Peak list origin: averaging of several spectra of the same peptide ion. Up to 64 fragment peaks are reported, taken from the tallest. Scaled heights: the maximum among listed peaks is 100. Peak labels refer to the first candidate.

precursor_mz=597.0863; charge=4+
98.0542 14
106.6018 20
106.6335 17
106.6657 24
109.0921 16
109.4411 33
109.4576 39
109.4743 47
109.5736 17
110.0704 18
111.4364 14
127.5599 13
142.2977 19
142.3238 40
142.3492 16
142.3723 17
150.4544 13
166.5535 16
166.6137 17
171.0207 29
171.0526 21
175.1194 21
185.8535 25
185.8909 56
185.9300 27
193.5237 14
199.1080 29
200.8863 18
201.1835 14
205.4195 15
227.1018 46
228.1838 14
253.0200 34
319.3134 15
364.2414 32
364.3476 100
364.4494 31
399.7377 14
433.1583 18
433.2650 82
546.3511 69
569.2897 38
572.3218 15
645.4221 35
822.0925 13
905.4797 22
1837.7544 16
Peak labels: 110.07 is imm(H) | 175.12 is y1+ | 433.27 is b1+ | 546.35 is b2+ | 572.32 is y4+ | 645.42 is b3+ | 905.48 is y7+
Candidate peptides: {"(itraq8)-QIVVLPEAGPATGFELFHR": "highly likely"}
PTMs: an iTRAQ 8-plex tag on the N-terminus; Intensity explained: 21%; Bond coverage: 6 of 18; Protein: Protein PLASTID MOVEMENT IMPAIRED 1 (PMI1, Q9C8E6); Order not shown by the fragments: V4-T12, G13-E15, L16-H18

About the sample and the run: The sample was taken from Arabidopsis thaliana. The fragmentation method was HCD.